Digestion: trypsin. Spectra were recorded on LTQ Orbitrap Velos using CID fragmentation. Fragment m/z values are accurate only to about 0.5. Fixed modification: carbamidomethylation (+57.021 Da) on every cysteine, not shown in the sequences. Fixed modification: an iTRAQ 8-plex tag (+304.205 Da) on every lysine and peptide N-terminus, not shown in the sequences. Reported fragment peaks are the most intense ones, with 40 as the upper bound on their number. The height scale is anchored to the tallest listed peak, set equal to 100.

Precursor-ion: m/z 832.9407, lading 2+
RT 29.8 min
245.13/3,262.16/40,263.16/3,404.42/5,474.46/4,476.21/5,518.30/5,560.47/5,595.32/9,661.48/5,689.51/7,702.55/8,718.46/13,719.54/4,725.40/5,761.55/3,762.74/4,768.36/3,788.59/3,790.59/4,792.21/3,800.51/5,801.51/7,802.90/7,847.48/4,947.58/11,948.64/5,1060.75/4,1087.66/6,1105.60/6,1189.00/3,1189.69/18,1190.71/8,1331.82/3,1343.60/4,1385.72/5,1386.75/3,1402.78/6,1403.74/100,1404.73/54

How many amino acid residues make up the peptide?
Number of residues: 11.

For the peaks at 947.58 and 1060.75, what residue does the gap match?
The distance between the peaks is 113.17, which fits the residue mass of leucine or isoleucine (L/I), 113.08.

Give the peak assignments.
- y2, 262.16
- y4, 476.21
- y6, 718.46
- y7, 847.48
- y9, 1105.60
- b1, 404.42
- b2, 560.47
- b3, 689.51
- b5, 947.58
- b6, 1060.75
- b7, 1189.69
- b7++, 595.32
- b9, 1403.74
- y2-NH3, 245.13
- y9-H2O, 1087.66
- b4-H2O, 800.51
- b4-NH3, 801.51
- b9-H2O, 1385.72
- a3, 661.48
- a4, 790.59
- y6 iso1, 719.54
- b5 iso1, 948.64
- b7 iso1, 1190.71
- b9 iso1, 1404.73

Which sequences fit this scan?
VREEEIEVDSR
Conf.: 0.99

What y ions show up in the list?
y2, y4, y6, y7 and y9.

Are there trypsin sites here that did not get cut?
1: after R2.

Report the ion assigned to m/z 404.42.
The annotation at m/z 404.42 is b1, which stands for the first residue (V), charge 1+.

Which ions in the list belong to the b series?
b1, b2, b3, b5, b6, b7 and b9.